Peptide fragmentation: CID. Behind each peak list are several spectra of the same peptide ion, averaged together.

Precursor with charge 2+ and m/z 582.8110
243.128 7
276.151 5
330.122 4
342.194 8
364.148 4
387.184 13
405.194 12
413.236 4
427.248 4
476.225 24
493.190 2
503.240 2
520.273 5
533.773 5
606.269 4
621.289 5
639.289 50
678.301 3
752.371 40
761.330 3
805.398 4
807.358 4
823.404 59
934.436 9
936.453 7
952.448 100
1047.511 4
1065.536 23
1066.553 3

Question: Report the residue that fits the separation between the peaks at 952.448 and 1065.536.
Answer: Spacing 113.088 -> leucine or isoleucine (L/I), residue mass 113.084.

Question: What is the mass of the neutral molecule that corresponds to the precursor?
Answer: The expression (m/z − 1.00728) × 2 evaluates to 1163.607 Da.

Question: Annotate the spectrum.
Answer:
- y(2) +EK, 276.151
- y(3) +E, 405.194
- y(4) +A, 476.225
- y(5) +Y, 639.289
- y(6) +L, 752.371
- y(7) +A, 823.404
- y(8) +E, 952.448
- y(9) +L, 1065.536
- b(3) +VLE, 342.194
- b(4) +A, 413.236
- y(3)-H2O, 387.184
- y(5)-H2O, 621.289
- y(7)-H2O, 805.398
- y(8)-H2O, 934.436
- y(9)-H2O, 1047.511
- LE internal, 243.128
- AEE internal, 330.122
- YAE internal, 364.148
- LEAL internal, 427.248
- YAEE internal, 493.190
- y(9) iso1, 1066.553

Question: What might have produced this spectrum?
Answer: VLEALYAEEK
Est. probability: 0.99

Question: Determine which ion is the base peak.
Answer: The signal at m/z 952.448 is annotated y(8): the last 8 residues (EALYAEEK), charge 1+.

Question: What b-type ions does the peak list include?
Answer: b3 and b4.

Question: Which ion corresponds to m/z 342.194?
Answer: The signal at m/z 342.194 corresponds to b(3), namely the first 3 residues (VLE), charge 1+.